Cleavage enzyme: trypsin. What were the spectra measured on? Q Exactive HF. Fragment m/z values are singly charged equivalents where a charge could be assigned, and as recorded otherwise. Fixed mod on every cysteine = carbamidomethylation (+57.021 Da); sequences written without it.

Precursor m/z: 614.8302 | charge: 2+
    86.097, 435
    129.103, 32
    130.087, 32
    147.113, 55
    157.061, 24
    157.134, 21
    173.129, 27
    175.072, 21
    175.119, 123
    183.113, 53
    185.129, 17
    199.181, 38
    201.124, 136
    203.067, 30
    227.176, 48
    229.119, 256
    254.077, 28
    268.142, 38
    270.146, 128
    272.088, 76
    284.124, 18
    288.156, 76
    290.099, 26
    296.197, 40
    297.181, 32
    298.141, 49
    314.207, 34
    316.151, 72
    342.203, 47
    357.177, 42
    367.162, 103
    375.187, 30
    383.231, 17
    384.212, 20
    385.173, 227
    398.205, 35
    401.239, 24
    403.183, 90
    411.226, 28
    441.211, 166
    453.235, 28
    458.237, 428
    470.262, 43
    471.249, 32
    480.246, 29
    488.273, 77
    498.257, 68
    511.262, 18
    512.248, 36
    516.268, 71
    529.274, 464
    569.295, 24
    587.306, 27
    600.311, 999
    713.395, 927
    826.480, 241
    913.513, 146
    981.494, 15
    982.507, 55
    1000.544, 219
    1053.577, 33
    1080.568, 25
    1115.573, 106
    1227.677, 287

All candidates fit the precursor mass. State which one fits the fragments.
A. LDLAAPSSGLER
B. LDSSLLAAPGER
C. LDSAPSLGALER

B = LDSSLLAAPGER. Compare the matched b and y ions: 5 for A, 13 for B and 6 for C.

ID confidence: 99%
Ions assigned:
- 86.10: L/I immonium
- 157.06: internal SS-H2O
- 157.13: internal LA-CO
- 175.07: internal SS
- 175.12: y1
- 185.13: internal LA
- 199.18: internal LL-CO
- 201.12: a2
- 203.07: internal DS
- 227.18: internal LL
- 229.12: b2
- 272.09: internal DSS-H2O
- 284.12: internal PGE
- 288.16: a3
- 290.10: internal DSS
- 296.20: internal SLL-H2O
- 298.14: b3-H2O
- 314.21: internal SLL
- 316.15: b3
- 375.19: a4
- 385.17: b4-H2O
- 401.24: internal SSLL
- 403.18: b4
- 441.21: y4-NH3
- 458.24: y4
- 488.27: a5
- 498.26: b5-H2O
- 511.26: y5-H2O
- 512.25: y5-NH3
- 516.27: b5
- 529.27: y5
- 600.31: y6
- 713.40: y7
- 826.48: y8
- 913.51: y9
- 1000.54: y10
- 1115.57: y11